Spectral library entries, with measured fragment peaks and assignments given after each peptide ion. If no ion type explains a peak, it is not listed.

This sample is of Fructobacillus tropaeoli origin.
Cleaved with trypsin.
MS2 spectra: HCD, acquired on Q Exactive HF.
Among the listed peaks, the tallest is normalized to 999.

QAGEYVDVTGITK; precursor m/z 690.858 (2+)
• 72.081 (371) imm V
• 74.060 (96) imm T
• 84.045 (337) imm E-H2O
• 84.081 (533) imm K-NH3
• 86.097 (999) imm L/I
• 101.071 (398) a1
• 102.055 (396) imm E
• 129.102 (579) y1-H2O
• 130.087 (353) y1-NH3
• 136.076 (651) imm Y
• 147.113 (607) y1
• 172.108 (544) a2
• 182.092 (270) b2-H2O
• 183.076 (279) b2-NH3
• 200.103 (395) b2
• 230.149 (142) y2-H2O
• 239.113 (95) b3-H2O
• 240.096 (83) b3-NH3
• 248.161 (507) y2
• 258.107 (99) internal-AGE
• 316.150 (225) internal-DVT
• 350.134 (200) internal-GEY
• 368.156 (164) b4-H2O
• 369.141 (589) b4-NH3
• 373.168 (90) internal-DVTG
• 418.264 (308) y4
• 519.313 (347) y5
• 531.221 (87) b5-H2O
• 532.206 (89) b5-NH3
• 618.379 (196) y6
• 733.410 (275) y7
• 832.472 (95) y8
Certainty: highly likely, 90%

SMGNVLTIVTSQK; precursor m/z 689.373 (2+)
• 60.045 (43) a1
• 72.081 (699) imm V
• 74.060 (44) imm T
• 84.045 (55) imm Q-NH3
• 84.081 (74) imm K-NH3
• 86.097 (999) imm L/I
• 87.056 (48) imm N
• 101.071 (99) imm Q
• 104.053 (109) imm M
• 129.102 (148) y1-H2O
• 130.086 (56) y1-NH3
• 147.113 (144) y1
• 172.071 (79) internal-GN
• 186.124 (43) internal-NV-CO
• 187.144 (43) internal-LT-CO
• 191.085 (372) a2
• 197.128 (102) internal-LT-H2O
• 201.123 (63) internal-VT
• 214.119 (114) internal-NV
• 215.139 (44) internal-LT
• 219.080 (191) b2
• 271.139 (61) internal-GNV
• 276.100 (48) b3
• 303.114 (41) internal-MGN
• 362.203 (86) y3
• 390.144 (97) b4
• 463.251 (174) y4
• 472.182 (88) b5-NH3
• 489.209 (80) b5
• 562.322 (104) y5
• 675.401 (65) y6
• 776.455 (83) y7
• 889.528 (52) y8
Certainty: almost certain, 99%

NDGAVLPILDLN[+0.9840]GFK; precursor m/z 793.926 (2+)
• 70.066 (92) imm P
• 72.081 (199) imm V
• 86.097 (159) imm L/I
• 87.056 (91) a1
• 129.102 (60) y1-H2O
• 147.112 (42) y1
• 173.055 (34) internal-DG
• 183.149 (97) internal-LP-CO
• 202.082 (64) a2
• 211.144 (105) internal-LP
• 228.133 (139) internal-GAV
• 230.077 (646) b2
• 244.092 (223) internal-DGA
• 269.087 (33) b3-H2O
• 270.071 (67) b3-NH3
• 287.098 (667) b3
• 294.184 (31) y2
• 324.228 (85) internal-LPI
• 330.141 (122) a4
• 340.124 (102) b4-H2O
• 341.108 (246) b4-NH3
• 341.217 (46) internal-GAVL
• 343.161 (224) internal-DGAV
• 351.200 (135) y3
• 358.135 (999) b4
• 429.208 (89) a5
• 439.192 (54) b5-H2O
• 439.253 (143) internal-PILD
• 440.175 (151) b5-NH3
• 448.221 (35) y4-H2O
• 457.205 (228) b5
• 466.228 (314) y4
• 552.342 (66) internal-PILDL
• 553.260 (42) b6-NH3
• 579.315 (219) y5
• 694.332 (53) y6
Certainty: almost certain, 99%

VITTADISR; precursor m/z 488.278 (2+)
• 72.081 (490) imm V
• 74.061 (47) imm T
• 86.097 (999) imm L/I
• 175.106 (22) internal-TT-CO
• 175.122 (48) y1
• 185.092 (39) internal-TT-H2O
• 185.165 (875) a2
• 187.145 (16) internal-IT-CO
• 201.123 (13) internal-IS
• 203.103 (31) internal-TT
• 213.160 (190) b2
• 215.139 (29) internal-IT
• 245.124 (22) y2-NH3
• 262.151 (29) y2
• 296.196 (13) b3-H2O
• 314.208 (19) b3
• 358.207 (13) y3-NH3
• 375.234 (155) y3
• 389.167 (30) internal-TTAD
• 490.261 (62) y4
• 561.297 (116) y5
• 662.347 (90) y6
• 745.381 (11) y7-H2O
• 763.394 (274) y7
Certainty: almost certain, 99%

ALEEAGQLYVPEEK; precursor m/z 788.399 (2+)
• 70.066 (44) imm P
• 72.081 (24) imm V
• 84.045 (28) imm E-H2O
• 84.081 (22) imm K-NH3
• 86.097 (302) imm L/I
• 101.071 (25) imm Q
• 102.055 (70) imm E
• 129.103 (51) y1-H2O
• 130.086 (22) y1-NH3
• 136.076 (29) imm Y
• 147.113 (56) y1
• 157.134 (474) a2
• 185.128 (447) b2
• 186.087 (48) internal-GQ
• 197.128 (16) internal-VP
• 199.107 (19) internal-PE-CO
• 201.087 (28) internal-EA
• 215.138 (23) internal-LE-CO
• 227.102 (64) internal-PE
• 231.098 (36) internal-EE-CO
• 241.083 (51) internal-EE-H2O
• 243.134 (53) internal-LE
• 257.123 (70) internal-AGQ
• 258.144 (81) y2-H2O
• 259.092 (115) internal-EE
• 276.155 (195) y2
• 277.155 (30) internal-LY
• 299.171 (32) internal-GQL
• 312.119 (92) internal-EEA-H2O
• 314.170 (114) b3
• 330.129 (81) internal-EEA
• 356.145 (123) internal-PEE
• 372.174 (29) internal-LEE
• 386.165 (29) internal-EAGQ
• 387.185 (36) y3-H2O
• 405.202 (46) y3
• 443.213 (71) b4
• 462.234 (25) internal-GQLY
• 484.237 (28) y4-H2O
• 486.257 (16) a5
• 502.250 (999) y4
• 514.252 (26) b5
• 601.319 (102) y5
Certainty: almost certain, 99%

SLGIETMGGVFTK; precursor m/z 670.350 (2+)
• 60.045 (42) a1
• 72.081 (43) imm V
• 74.060 (15) imm T
• 84.081 (27) imm K-NH3
• 86.097 (589) imm L/I
• 102.055 (33) imm E
• 104.053 (26) imm M
• 120.081 (130) imm F
• 129.102 (39) y1-H2O
• 130.086 (34) y1-NH3
• 143.118 (332) internal-LG-CO
• 147.113 (64) y1
• 171.112 (114) internal-LG
• 173.128 (999) a2
• 201.123 (366) b2
• 213.086 (30) internal-ET-H2O
• 214.117 (24) internal-GGV
• 230.149 (28) a3
• 231.098 (19) internal-ET
• 240.133 (24) b3-H2O
• 243.134 (26) internal-IE
• 248.161 (75) y2
• 258.145 (488) b3
• 300.155 (32) internal-GIE
• 343.234 (128) a4
• 371.227 (46) b4
• 377.219 (16) y3-H2O
• 395.229 (157) y3
• 401.204 (23) internal-GIET
• 494.297 (28) y4
• 551.317 (38) y5
• 608.340 (114) y6
• 739.380 (64) y7
• 840.425 (43) y8
Certainty: almost certain, 99%